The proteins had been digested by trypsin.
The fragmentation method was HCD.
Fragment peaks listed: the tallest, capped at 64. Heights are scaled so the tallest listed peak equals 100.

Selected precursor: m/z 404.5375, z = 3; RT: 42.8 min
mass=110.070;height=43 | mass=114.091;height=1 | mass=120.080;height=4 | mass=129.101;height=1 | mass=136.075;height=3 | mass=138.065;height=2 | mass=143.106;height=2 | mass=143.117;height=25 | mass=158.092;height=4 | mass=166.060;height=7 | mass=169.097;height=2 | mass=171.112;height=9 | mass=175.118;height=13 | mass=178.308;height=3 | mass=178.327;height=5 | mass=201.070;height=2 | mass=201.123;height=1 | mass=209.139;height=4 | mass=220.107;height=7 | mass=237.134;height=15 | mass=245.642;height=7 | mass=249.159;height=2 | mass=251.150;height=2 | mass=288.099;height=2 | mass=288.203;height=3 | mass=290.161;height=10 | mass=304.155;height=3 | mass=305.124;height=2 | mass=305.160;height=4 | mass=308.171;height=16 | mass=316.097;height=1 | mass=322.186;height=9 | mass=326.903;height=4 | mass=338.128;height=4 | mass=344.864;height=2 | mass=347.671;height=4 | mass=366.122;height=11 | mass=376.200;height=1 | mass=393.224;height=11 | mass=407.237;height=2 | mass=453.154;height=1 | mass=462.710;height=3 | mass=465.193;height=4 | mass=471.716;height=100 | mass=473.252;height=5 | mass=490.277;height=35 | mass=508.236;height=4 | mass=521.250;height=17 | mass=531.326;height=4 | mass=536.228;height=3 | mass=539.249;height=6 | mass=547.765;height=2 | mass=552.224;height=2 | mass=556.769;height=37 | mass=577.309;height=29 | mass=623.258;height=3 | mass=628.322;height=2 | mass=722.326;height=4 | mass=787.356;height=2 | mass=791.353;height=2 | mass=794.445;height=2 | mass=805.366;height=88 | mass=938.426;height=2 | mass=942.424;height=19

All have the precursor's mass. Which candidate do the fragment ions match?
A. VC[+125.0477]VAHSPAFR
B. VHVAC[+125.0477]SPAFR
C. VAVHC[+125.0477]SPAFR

C, sequence VAVHC[+125.0477]SPAFR.

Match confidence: 0.99
Explained peaks: {"y1+": 175.118, "y2+": 322.186, "y3+": 393.224, "y4+": 490.277, "y4++": 245.642, "y5+": 577.309, "y6+": 805.366, "y7+": 942.424, "y7++": 471.716, "y8++": 521.250, "y9++": 556.769, "b2+": 171.112, "b4+": 407.237, "b6+": 722.326, "y1-NH3+": 158.092, "y2-NH3+": 305.160, "y3-NH3+": 376.200, "y4-NH3+": 473.252, "y6-H2O+": 787.356, "y7-H2O++": 462.710, "y9-H2O++": 547.765, "a2+": 143.117, "PA internal": 169.097, "VH-CO internal": 209.139, "VH internal": 237.134, "C[+125.0477]S-CO internal": 288.099, "AVH internal": 308.171, "C[+125.0477]S internal": 316.097, "HC[+125.0477]-CO internal": 338.128, "HC[+125.0477] internal": 366.122, "HC[+125.0477]S internal": 453.154, "VHC[+125.0477] internal": 465.193, "AVHC[+125.0477] internal": 536.228, "VHC[+125.0477]S internal": 552.224, "imm. H": 110.070, "imm. F": 120.080}